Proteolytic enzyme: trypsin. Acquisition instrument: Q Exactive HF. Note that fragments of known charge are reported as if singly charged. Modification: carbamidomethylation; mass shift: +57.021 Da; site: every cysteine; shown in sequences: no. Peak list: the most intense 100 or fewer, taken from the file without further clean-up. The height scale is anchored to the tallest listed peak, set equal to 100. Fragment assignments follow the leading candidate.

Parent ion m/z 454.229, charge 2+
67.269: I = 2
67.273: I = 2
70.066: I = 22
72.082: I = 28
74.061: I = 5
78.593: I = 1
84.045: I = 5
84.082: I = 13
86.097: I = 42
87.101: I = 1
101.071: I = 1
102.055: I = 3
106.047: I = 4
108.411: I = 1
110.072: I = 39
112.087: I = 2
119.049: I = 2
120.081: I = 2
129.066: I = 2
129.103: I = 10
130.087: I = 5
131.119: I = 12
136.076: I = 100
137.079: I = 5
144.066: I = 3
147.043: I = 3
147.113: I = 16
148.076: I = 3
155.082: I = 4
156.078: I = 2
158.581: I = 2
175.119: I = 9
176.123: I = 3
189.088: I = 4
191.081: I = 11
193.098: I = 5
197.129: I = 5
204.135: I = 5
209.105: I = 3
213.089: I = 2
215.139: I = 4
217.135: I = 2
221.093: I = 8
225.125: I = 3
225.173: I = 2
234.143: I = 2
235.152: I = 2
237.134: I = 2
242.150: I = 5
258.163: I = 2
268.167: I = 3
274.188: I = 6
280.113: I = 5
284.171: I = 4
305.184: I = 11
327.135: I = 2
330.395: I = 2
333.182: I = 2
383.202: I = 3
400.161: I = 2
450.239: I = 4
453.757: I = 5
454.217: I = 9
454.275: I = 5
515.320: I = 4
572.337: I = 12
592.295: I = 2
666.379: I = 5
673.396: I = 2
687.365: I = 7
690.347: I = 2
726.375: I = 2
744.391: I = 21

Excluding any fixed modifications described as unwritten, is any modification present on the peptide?
No, nothing to report.

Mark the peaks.
ion	m/z
y1 +K	147.113
y2 +G	204.135
y3 +T	305.184
y5 +PL	515.320
y5^2	258.163
y6 +G	572.337
y7 +D	687.365
y8 +G	744.391
b2 +YG	221.093
y1-H2O	129.103
y1-NH3	130.087
y8-H2O	726.375
a2	193.098
int. GP	155.082
int. LT-H2O	197.129
int. LT	215.139
int. GPL	268.167
P immonium	70.066
T immonium	74.061
K-NH3 immonium	84.082
L/I immonium	86.097
Y immonium	136.076
L/I immonium M+1	87.101
Y immonium M+1	137.079

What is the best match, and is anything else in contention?
* YGDGPLTGK, probability 99%